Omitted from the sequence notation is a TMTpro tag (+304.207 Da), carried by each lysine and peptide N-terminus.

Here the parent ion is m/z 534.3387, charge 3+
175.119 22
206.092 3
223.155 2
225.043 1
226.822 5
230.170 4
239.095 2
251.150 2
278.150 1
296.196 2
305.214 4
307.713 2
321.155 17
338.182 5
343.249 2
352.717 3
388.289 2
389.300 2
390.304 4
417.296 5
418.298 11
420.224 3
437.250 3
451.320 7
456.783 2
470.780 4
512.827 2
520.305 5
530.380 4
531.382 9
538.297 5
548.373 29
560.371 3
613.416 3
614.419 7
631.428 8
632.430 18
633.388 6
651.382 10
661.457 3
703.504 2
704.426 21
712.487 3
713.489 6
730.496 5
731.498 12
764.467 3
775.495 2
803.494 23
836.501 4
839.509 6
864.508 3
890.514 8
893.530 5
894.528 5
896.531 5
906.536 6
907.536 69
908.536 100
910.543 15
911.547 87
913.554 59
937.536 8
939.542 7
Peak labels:
  451.32 y1
  548.37 y2
  661.46 y3
  520.31 b2
  633.39 b3
  704.43 b4
  803.49 b5
  470.78 b6++
  775.50 a5
  305.21 cleaved tag
Sequence: NTLAVHLPK
Confidence in the match: 90%
Formula: C61[13C]14H127N15[15N]4O18 | Monoisotopic mass: 1599.9958 Da | Bond coverage: 7 of 8 | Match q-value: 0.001 | Measured neutral mass: 1599.994 Da | Residues the ladder does not order: N1-T2

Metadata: The enzyme used for digestion was trypsin. For these measurements the instrument was Orbitrap Fusion Lumos.